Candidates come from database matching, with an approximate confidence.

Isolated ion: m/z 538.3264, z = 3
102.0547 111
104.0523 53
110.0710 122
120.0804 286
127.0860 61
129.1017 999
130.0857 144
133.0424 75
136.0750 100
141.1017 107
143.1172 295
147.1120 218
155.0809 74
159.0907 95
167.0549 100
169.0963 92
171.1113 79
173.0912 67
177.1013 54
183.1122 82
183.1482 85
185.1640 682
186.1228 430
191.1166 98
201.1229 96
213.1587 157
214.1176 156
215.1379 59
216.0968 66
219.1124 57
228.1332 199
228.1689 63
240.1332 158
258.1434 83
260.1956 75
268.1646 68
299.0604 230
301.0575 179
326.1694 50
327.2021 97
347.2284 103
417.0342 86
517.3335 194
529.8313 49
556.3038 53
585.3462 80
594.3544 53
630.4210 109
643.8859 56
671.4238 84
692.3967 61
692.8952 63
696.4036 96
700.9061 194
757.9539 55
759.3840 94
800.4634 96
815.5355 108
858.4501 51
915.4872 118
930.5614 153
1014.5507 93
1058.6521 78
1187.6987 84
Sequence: VINVEKDGKIGLSIK [99%]
PTMs: none; Formula: C72H129N19O22; Theoretical neutral mass: 1611.9560 Da; Error: +0.9 ppm; Intensity explained: 48%; Protein: Uncharacterized protein YabR (yabR, P37560)
Marked peaks:
102.0547 111 [immonium E]
104.0523 53 [unknown]
110.0710 122 [unknown]
120.0804 286 [unknown]
127.0860 61 [unknown]
129.1017 999 [y1-H2O]
130.0857 144 [y1-NH3]
133.0424 75 [unknown]
136.0750 100 [unknown]
141.1017 107 [unknown]
143.1172 295 [unknown]
147.1120 218 [y1]
155.0809 74 [unknown]
159.0907 95 [unknown]
167.0549 100 [unknown]
169.0963 92 [unknown]
171.1113 79 [unknown]
173.0912 67 [unknown]
177.1013 54 [unknown]
183.1122 82 [unknown]
183.1482 85 [unknown]
185.1640 682 [a2]
186.1228 430 [unknown]
191.1166 98 [unknown]
201.1229 96 [unknown]
213.1587 157 [b2]
214.1176 156 [unknown]
215.1379 59 [unknown]
216.0968 66 [unknown]
219.1124 57 [unknown]
228.1332 199 [unknown]
228.1689 63 [unknown]
240.1332 158 [internal-GLS-H2O]
258.1434 83 [internal-GLS]
260.1956 75 [y2]
268.1646 68 [unknown]
299.0604 230 [unknown]
301.0575 179 [unknown]
326.1694 50 [unknown]
327.2021 97 [b3]
347.2284 103 [y3]
417.0342 86 [unknown]
517.3335 194 [y5]
529.8313 49 [y10^2]
556.3038 53 [unknown]
585.3462 80 [y11-H2O^2]
594.3544 53 [y11^2]
630.4210 109 [y6]
643.8859 56 [y12^2]
671.4238 84 [unknown]
692.3967 61 [y13-NH3^2]
692.8952 63 [y13-NH3^2 13C]
696.4036 96 [unknown]
700.9061 194 [y13^2]
757.9539 55 [unknown]
759.3840 94 [unknown]
800.4634 96 [unknown]
815.5355 108 [y8]
858.4501 51 [unknown]
915.4872 118 [unknown]
930.5614 153 [y9]
1014.5507 93 [unknown]
1058.6521 78 [y10]
1187.6987 84 [y11]

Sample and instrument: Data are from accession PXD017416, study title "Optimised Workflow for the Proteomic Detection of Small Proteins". Species sampled: Bacillus subtilis subsp. subtilis str. 168. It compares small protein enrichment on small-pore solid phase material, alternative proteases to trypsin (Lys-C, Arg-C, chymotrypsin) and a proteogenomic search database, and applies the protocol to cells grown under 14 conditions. Experimental condition: strain: 168 trp+; material: cells (intracellular proteins); extract: Lys-C digest; method: Q Exactive, HCD. Digested with trypsin. Fragmented using HCD.